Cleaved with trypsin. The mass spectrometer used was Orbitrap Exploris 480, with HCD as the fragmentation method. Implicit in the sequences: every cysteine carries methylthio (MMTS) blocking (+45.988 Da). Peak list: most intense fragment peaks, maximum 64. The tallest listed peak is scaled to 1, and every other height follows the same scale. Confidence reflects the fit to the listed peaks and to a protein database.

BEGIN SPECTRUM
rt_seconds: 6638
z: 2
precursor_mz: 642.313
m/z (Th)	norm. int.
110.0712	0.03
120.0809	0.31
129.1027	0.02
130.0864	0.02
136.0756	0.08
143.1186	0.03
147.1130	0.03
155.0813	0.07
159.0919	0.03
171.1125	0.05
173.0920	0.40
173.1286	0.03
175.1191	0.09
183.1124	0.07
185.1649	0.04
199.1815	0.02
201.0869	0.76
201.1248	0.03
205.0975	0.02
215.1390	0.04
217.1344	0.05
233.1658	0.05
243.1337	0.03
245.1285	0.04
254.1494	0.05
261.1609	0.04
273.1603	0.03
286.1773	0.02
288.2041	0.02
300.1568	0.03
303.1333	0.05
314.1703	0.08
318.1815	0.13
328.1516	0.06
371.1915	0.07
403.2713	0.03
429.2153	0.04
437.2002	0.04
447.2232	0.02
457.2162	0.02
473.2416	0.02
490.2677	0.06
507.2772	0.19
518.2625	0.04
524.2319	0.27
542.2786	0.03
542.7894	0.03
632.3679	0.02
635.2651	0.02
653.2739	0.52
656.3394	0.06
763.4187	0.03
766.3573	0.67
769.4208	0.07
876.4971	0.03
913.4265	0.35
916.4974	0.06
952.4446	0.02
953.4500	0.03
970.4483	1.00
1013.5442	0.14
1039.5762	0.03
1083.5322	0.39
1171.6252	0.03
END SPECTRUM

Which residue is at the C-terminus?
That is arginine (R).

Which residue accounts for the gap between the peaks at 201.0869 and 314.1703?
Observed difference: 113.0834. Matching residue: leucine or isoleucine (L/I). Residue mass: 113.0841.

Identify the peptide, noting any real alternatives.
* AELGFLESCLR | 99%

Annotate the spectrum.
970.45 (y8) | 201.09 (b2) | 766.36 (y6) | 653.27 (y5) | 173.09 (a2) | 1083.53 (y9) | 913.43 (y7) | 120.08 (Imm-F) | 524.23 (y4) | 318.18 (internal LGF) | 175.12 (y1) | 314.17 (b3) | 371.19 (b4) | 490.27 (a5) | 233.17 (internal FL-CO) | 171.11 (internal LG) | 518.26 (b5) | 215.14 (internal EL-CO) | 261.16 (internal FL) | 437.20 (y3) | 143.12 (internal LG-CO) | 243.13 (internal EL) | 300.16 (internal ELG) | 952.44 (y8-H2O) | 457.22 (y7++) | 205.10 (internal GF) | 447.22 (internal ELGF) | 635.27 (y5-H2O) | 288.20 (y2) | 286.18 (a3)

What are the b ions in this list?
b2, b3, b4 and b5.

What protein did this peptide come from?
Geranylgeranyl transferase type-2 subunit alpha (Rabggta, Q08602), residues 91 to 101.